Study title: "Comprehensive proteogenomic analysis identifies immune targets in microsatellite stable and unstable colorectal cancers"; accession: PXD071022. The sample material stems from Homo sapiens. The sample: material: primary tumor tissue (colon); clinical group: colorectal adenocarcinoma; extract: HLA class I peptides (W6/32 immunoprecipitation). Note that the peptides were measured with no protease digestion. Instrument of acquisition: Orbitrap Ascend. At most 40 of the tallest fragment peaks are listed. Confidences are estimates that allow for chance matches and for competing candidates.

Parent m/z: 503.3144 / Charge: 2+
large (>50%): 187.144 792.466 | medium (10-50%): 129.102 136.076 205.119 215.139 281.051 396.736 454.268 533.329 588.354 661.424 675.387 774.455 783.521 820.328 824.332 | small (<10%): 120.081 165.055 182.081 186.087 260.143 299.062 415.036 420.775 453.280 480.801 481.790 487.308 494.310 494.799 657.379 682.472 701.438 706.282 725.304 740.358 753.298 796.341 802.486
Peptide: RKKVGLTGF (fairly confident, 90%)
Modifications: none; Molecular formula: C46H80N14O11; Precursor error: +1.1 ppm; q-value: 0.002
Interpreted peaks:
120.081	immonium F
420.775	b8 2+
494.310	parent-H2O 2+
494.799	parent-NH3 2+
682.472	b6
783.521	b7
Another precursor seems to contribute: TIMKKVTSV, 2+, precursor 503.80. Ions: y2 205.119, b2 215.139, y5 533.329, y6 661.424, b6 701.438, y7 792.466, b7 802.486